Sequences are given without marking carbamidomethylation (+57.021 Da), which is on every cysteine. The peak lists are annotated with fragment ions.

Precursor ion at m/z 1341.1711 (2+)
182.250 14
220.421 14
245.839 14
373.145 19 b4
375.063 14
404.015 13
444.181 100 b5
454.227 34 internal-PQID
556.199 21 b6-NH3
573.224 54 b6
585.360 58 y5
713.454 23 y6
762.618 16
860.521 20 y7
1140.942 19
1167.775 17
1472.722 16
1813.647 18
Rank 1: [Carbamyl]-GGTNAEMAPQIDYTVMVFKPIVEK (40%)

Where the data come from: The biological material was derived from Homo sapiens. Conditions of this sample: strain: peripheral blood mononuclear cells; material: whole cell lysate; extract: affinity pull-down on immobilised UNC0965 (biotinylated UNC0638). The digesting enzyme was trypsin. Spectra from Q Exactive. The software merged each recognised isotope cluster into one peak at charge 1.